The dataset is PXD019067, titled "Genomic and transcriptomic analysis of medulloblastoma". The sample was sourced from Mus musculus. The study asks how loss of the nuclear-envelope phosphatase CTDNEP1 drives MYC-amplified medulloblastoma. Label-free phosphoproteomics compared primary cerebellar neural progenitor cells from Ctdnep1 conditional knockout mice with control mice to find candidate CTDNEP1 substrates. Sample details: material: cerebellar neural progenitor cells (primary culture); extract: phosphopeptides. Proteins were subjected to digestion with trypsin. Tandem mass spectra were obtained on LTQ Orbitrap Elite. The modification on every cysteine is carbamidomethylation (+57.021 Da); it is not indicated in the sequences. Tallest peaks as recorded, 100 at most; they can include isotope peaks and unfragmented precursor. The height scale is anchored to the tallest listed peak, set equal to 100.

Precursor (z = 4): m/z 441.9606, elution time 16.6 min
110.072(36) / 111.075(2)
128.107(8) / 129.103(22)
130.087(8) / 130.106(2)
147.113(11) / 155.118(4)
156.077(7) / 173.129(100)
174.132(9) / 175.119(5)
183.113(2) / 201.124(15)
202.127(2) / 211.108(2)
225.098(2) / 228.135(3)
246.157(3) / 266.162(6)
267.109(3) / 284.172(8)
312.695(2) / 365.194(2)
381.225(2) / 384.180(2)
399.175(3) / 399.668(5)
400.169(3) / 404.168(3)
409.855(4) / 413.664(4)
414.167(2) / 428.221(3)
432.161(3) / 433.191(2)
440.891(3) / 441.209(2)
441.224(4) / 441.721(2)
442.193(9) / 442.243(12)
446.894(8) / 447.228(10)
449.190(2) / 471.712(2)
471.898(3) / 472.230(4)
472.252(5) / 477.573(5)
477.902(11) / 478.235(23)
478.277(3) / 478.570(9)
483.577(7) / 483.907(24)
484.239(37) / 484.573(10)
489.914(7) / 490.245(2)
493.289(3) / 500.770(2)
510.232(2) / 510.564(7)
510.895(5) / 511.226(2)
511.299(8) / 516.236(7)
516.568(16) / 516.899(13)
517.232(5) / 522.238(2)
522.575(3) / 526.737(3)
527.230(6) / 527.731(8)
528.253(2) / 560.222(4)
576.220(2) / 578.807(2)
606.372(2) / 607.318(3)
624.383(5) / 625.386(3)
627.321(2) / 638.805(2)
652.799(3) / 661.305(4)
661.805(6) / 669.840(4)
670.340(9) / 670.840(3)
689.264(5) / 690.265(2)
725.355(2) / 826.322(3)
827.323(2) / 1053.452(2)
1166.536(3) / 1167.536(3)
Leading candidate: TVQGS[+79.9663]GHQEHINIHK (confidence 0.98)
Molecular formula: C71H114N25O26P; Monoisotopic mass: 1763.8104 Da; Intensity explained: 39%; Backbone bonds with an ion: 6 of 14; Organism: Mus musculus; Neutral mass: 1763.813 Da; Stretches of unproven order: T1-V2, Q3-E9, N12-I13
Labelled peaks:
147.11,y1
284.17,y2
511.30,y4
624.38,y5
312.70,y5(2+)
381.23,y6(2+)
522.24,y13(3+)
201.12,b2
129.10,y1-H2O
130.09,y1-NH3
266.16,y2-H2O
493.29,y4-H2O
500.77,y8-H2O(2+)
669.84,y12-H3PO4(2+)
183.11,b2-H2O
173.13,a2
365.19,internal-HIN
478.28,internal-HINI
110.07,imm(H)
111.08,imm(H) iso1
130.11,y1-H2O iso1
174.13,a2 iso1
202.13,b2 iso1
522.58,y13(3+) iso1
625.39,y5 iso1